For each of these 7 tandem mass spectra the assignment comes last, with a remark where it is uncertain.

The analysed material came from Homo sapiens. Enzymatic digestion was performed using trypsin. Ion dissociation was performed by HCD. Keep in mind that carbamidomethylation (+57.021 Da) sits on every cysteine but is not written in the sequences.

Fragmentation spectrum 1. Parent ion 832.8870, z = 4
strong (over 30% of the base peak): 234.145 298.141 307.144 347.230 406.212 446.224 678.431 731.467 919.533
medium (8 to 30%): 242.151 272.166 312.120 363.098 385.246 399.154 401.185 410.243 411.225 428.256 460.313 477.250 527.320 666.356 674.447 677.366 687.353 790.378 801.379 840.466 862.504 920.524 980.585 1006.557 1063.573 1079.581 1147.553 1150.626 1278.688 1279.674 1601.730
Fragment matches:
* 234.145 = y2+ +SK
* 347.230 = y3+ +I
* 460.313 = y4+ +L
* 674.447 = y6+ +TL
* 731.467 = y7+ +G
* 862.504 = y8+ +M
* 919.533 = y9+ +G
* 1006.557 = y10+ +S
* 1063.573 = y11+ +G
* 1278.688 = y14+ +GGT
* 363.098 = int. SCD
* 385.246 = int. GTLL
Assignment: ESESCDCLQGFQLTHSLGGGTGSGMGTLLISK isolated at M+1 - 55%; ESESCDCLQ(+0.98)GFQLTHSLGGGTGSGMGTLLISK - 15%; ESESCDCLQGFQ(+0.98)LTHSLGGGTGSGMGTLLISK - 15%

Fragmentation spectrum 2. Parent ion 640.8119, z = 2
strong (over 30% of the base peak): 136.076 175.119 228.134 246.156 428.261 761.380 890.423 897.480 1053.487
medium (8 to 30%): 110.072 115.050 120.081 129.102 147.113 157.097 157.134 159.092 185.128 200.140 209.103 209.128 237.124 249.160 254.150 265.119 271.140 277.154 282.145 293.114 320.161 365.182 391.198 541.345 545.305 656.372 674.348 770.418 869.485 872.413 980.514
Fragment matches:
* 175.119 = y1+ +R
* 246.156 = y2+ +A
* 545.305 = y5+ +LAD
* 674.348 = y6+ +E
* 761.380 = y7+ +S
* 890.423 = y8+ +E
* 1053.487 = y9+ +Y
* 115.050 = b1+ +(+43.01)-A
* 228.134 = b2+ +L
* 391.198 = b3+ +Y
* 872.413 = y8-H2O+
* 200.140 = a2+
* 157.134 = int. LA-CO
* 185.128 = int. LA
* 249.160 = int. LY-CO
* 265.119 = int. YE-CO
* 277.154 = int. LY
* 293.114 = int. YE
* 136.076 = imm. Y
Assignment: (+43.01)-ALYESELADAR - 99%
Formula: C54H85N15O21; Mass error: +3.7 ppm; Share of listed intensity explained: 62%; Protein match: Lamin-B2 (LMNB2, Q03252)

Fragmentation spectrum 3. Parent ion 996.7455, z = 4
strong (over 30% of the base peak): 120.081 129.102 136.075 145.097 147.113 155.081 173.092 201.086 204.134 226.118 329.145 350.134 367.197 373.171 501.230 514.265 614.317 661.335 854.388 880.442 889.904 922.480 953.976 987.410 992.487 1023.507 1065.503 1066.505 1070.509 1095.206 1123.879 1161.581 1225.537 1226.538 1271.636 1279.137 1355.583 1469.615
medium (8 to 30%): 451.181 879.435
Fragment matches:
* 147.113 = y1+ +K
* 922.480 = y16++
* 1123.879 = y30+++
* 1161.581 = y31+++ +I
* 173.092 = b2+ +AT
* 373.171 = b4+ +AE
* 501.230 = b5+ +Q
* 614.317 = b6+ +I
* 1070.509 = b20++
* 1065.503 = b29+++
* 129.102 = y1-H2O+
* 155.081 = b2-H2O+
* 226.118 = b3-H2O+
* 145.097 = a2+
* 329.145 = int. AEQ
Assignment: ATAEQISSQTGNKVHAIQCDVRDPDMVQNTVSELIK isolated at M+1 - 60%

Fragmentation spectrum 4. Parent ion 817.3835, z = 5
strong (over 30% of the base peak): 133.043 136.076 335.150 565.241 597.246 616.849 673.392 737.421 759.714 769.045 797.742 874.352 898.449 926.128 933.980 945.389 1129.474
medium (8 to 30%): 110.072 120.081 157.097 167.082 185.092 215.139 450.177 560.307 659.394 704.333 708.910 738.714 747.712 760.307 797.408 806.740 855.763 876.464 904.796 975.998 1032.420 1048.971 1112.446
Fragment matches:
* 335.150 = y2+ +CR
* 450.177 = y3+ +D
* 597.246 = y4+ +F
* 760.307 = y5+ +Y
* 874.352 = y6+ +N
* 945.389 = y7+ +A
* 1032.420 = y8+ +S
* 1129.474 = y9+ +P
* 565.241 = y9++
* 560.307 = b10++
* 616.849 = b11++ +L
* 673.392 = b12++ +I
* 708.910 = b13++ +A
* 737.421 = b14++ +G
* 876.464 = b16++ +YD
* 933.980 = b17++ +D
* 769.045 = b21+++
* 806.740 = b22+++ +I
* 855.763 = b23+++ +F
* 898.449 = b24+++ +Q
* 1112.446 = y9-NH3+
* 157.097 = int. GV
* 167.082 = int. PS-H2O
* 185.092 = int. PS
* 110.072 = imm. H
* 120.081 = imm. F
* 133.043 = imm. C(cam)
* 136.076 = imm. Y
Assignment: YGRRPYGVGLLIAGYDDM(+15.99)GPHIFQTCPSANYFDCR - 99%
Formula: C181H264N50O53S3; Mass error: +3.7 ppm; Share of listed intensity explained: 80%; Protein match: Proteasome subunit alpha type-1 (PSMA1, P25786)

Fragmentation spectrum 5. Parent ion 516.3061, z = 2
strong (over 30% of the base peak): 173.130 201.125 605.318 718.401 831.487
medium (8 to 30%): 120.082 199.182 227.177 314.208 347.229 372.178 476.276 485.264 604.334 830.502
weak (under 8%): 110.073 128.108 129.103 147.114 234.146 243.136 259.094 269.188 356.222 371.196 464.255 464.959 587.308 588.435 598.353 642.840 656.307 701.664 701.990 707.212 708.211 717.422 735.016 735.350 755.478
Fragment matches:
* 147.114 = y1+ +K
* 234.146 = y2+ +S
* 347.229 = y3+ +L
* 476.276 = y4+ +E
* 605.318 = y5+ +Q(+0.98)
* 718.401 = y6+ +I
* 831.487 = y7+ +L
* 201.125 = b2+ +SL
* 314.208 = b3+ +L
* 129.103 = y1-H2O+
* 587.308 = y5-H2O+
* 173.130 = a2+
* 199.182 = int. LL-CO
* 227.177 = int. LL
* 243.136 = int. IQ(+0.98)
* 259.094 = int. Q(+0.98)E
* 356.222 = int. LIQ(+0.98)
* 372.178 = int. IQ(+0.98)E
* 485.264 = int. LIQ(+0.98)E
Assignment: SLLIQ(+0.98)ELSK - 99%
Formula: C46H82N10O16; Mass error: +6.4 ppm; Share of listed intensity explained: 84%; Protein match: Mediator of RNA polymerase II transcription subunit 10 (MED10, Q9BTT4)

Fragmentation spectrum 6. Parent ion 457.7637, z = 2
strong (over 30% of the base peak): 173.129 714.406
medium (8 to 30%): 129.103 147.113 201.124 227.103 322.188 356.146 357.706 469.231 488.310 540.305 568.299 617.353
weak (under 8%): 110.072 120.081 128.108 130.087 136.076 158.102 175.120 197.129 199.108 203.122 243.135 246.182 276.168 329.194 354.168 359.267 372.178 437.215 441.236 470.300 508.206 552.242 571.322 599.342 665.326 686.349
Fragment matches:
* 147.113 = y1+ +K
* 246.182 = y2+ +V
* 359.267 = y3+ +L
* 488.310 = y4+ +E
* 617.353 = y5+ +E
* 714.406 = y6+ +P
* 357.706 = y6++
* 201.124 = b2+ +TV
* 129.103 = y1-H2O+
* 130.087 = y1-NH3+
* 470.300 = y4-H2O+
* 599.342 = y5-H2O+
* 173.129 = a2+
* 197.129 = int. VP
* 199.108 = int. PE-CO
* 227.103 = int. PE
* 243.135 = int. EL
* 354.168 = int. EEL-H2O
* 356.146 = int. PEE
* 372.178 = int. EEL
* 469.231 = int. PEEL
* 568.299 = int. PEELV
Assignment: TVPEELVK - 99%
Formula: C41H71N9O14; Mass error: +0.9 ppm; Share of listed intensity explained: 81%; Protein match: Pre-mRNA-processing factor 19 (PRPF19, Q9UMS4)

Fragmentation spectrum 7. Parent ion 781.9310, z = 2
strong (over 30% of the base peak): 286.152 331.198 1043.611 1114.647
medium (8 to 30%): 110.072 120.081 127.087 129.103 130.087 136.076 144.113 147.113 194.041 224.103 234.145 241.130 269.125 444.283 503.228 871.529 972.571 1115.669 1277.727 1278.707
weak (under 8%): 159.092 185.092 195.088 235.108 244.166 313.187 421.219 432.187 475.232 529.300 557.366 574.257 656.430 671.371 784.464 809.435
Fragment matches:
* 147.113 = y1+ +K
* 234.145 = y2+ +S
* 331.198 = y3+ +P
* 444.283 = y4+ +L
* 557.366 = y5+ +L
* 656.430 = y6+ +V
* 871.529 = y8+ +SQ
* 972.571 = y9+ +T
* 1043.611 = y10+ +A
* 1114.647 = y11+ +A
* 1277.727 = y12+ +Y
* 286.152 = b3+ +(+43.01)-GGK
* 129.103 = y1-H2O+
* 130.087 = y1-NH3+
* 313.187 = y3-H2O+
* 269.125 = b3-NH3+
* 432.187 = b4-NH3+
* 503.228 = b5-NH3+
* 574.257 = b6-NH3+
* 185.092 = int. PS
* 235.108 = int. YA
* 136.076 = imm. Y
Assignment: (+43.01)-GGKYAATSQVLLPSK - 99%
Formula: C69H115N19O22; Mass error: +0.7 ppm; Share of listed intensity explained: 72%